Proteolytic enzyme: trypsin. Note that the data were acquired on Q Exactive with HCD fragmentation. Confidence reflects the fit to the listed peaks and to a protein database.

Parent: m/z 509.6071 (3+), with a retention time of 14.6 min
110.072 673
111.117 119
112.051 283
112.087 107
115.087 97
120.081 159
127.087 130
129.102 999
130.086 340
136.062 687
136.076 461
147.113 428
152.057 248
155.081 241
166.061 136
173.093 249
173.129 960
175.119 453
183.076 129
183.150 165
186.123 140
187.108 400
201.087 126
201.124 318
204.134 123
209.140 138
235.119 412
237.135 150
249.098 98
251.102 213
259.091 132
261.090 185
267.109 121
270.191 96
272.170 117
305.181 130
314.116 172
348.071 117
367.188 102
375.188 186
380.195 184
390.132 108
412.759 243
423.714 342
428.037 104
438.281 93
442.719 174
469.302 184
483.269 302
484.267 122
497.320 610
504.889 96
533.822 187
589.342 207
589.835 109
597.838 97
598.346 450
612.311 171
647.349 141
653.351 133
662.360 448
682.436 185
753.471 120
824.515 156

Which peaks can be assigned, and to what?
147.113 y1 +K
497.320 y4 +PPR
682.436 y6 +GK
753.471 y7 +A
824.515 y8 +A
412.759 y8²⁺
469.302 y9²⁺ +I
533.822 y10²⁺ +E
598.346 y11²⁺ +E
201.087 b2 +EA
129.102 y1-H2O
130.086 y1-NH3
589.342 y11-H2O²⁺
589.835 y11-NH3²⁺
183.076 b2-H2O
314.116 b3-H2O
173.093 a2
390.132 internal-MEE
112.087 R-NH3 immonium

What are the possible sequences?
- EAMEEIAAGKPPRK: confident, 99%